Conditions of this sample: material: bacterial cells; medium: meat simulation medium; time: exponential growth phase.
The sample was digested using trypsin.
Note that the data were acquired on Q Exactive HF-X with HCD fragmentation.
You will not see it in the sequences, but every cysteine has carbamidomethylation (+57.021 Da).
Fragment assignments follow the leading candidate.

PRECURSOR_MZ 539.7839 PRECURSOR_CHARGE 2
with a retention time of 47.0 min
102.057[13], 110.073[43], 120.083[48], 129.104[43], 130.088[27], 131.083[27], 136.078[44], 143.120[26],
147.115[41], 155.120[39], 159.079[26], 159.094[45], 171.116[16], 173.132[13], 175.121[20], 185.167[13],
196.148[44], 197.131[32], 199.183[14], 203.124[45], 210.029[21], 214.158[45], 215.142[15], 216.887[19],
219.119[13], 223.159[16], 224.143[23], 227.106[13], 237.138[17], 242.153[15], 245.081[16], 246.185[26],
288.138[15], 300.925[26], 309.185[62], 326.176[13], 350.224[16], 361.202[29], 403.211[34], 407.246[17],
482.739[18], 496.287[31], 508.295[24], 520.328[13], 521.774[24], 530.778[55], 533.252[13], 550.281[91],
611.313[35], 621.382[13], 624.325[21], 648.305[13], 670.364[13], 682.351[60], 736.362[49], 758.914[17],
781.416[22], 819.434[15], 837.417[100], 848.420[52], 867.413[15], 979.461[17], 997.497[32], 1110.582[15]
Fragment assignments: y1 175.121, y3 403.211, y4 550.281, y5 736.362, y6 837.417, b2 242.153, y4-NH3 533.252, b2-H2O 224.143, b3-NH3 326.176, a2 214.158, precursor-H2O++ 530.778, imm F 120.083, imm W 159.094
Candidate peptides:
* QLTWFNNR	0.99
Formula: C49H71N15O13 | Error: +16.4 ppm | Share of listed intensity explained: 30% | From protein: tRNA dimethylallyltransferase (miaA, A0A2X0QGZ7) | Taxon: Brochothrix thermosphacta | Stretches of unproven order: Q1-L2
Probable second peptide in the scan: TGLVHISEVADSYVK, 3+, precursor 539.96. Ions: y1 147.115, b2 159.079, y2 246.185, y4 496.287, b5 508.295, y5 611.313, b6 621.382, y6 682.351, y7 781.416, y9 997.497, y10 1110.582